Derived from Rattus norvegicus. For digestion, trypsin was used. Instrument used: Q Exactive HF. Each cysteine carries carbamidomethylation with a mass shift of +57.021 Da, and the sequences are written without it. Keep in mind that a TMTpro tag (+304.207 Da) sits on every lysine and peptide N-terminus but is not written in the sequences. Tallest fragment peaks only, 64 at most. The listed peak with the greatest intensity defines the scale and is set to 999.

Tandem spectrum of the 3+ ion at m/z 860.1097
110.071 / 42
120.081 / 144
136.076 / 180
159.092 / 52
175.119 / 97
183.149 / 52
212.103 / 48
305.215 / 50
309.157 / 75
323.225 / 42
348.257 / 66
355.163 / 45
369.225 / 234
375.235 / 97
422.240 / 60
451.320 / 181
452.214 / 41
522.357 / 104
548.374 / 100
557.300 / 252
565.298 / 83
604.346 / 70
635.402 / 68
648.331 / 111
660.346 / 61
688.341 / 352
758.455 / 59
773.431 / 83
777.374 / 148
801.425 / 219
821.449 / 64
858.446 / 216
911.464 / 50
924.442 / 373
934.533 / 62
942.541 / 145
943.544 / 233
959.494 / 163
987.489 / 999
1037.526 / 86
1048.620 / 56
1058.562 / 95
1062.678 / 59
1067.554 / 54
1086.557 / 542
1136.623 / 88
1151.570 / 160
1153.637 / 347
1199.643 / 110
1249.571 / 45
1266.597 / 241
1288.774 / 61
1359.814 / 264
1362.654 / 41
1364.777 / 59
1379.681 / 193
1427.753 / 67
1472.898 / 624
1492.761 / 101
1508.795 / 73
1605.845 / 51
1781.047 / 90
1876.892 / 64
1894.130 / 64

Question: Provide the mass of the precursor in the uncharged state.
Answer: 2577.307 Da, calculated as (m/z − 1.00728) × 3.

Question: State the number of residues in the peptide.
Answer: The peptide has 20 residues.

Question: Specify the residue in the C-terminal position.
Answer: Arginine, i.e. R.

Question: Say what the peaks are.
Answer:
  110.07 immonium H
  120.08 immonium F
  175.12 y1
  305.22 whole tag
  375.24 y3
  557.30 b2
  648.33 y6
  660.35 a3
  688.34 b3
  773.43 a4
  777.37 y7
  801.43 b4
  858.45 b5
  924.44 y8
  959.49 a6
  987.49 b6
  1037.53 y9
  1058.56 a7
  1086.56 b7
  1151.57 y10
  1199.64 b8
  1249.57 y11-NH3
  1266.60 y11
  1362.65 y12-NH3
  1379.68 y12
  1427.75 b10
  1492.76 y13

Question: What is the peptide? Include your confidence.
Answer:
#1 HDMIGEVILDNLFEASDLSR (confidence 0.99)

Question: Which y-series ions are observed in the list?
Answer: y1, y3, y6, y7, y8, y9, y10, y11, y12 and y13.

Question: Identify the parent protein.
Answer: Synaptotagmin-6 (Syt6, Q62746), residues 326 to 345.

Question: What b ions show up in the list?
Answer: b2, b3, b4, b5, b6, b7, b8 and b10.

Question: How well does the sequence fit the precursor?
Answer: The calculated value is m/z 860.1096, and the resulting error is +0.1 ppm.